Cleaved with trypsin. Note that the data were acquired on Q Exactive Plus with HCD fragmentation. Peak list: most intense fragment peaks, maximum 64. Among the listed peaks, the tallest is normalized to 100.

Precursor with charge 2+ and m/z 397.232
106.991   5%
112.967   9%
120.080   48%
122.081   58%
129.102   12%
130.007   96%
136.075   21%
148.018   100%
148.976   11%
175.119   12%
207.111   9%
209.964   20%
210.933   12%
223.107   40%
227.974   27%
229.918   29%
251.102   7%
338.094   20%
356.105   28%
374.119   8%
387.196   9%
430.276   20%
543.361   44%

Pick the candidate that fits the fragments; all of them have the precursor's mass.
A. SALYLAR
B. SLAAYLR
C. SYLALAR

Answer: C

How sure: 0.90
Assigned peaks: 136.075 = Imm-Y; 175.119 = y1; 223.107 = a2; 251.102 = b2; 430.276 = y4; 543.361 = y5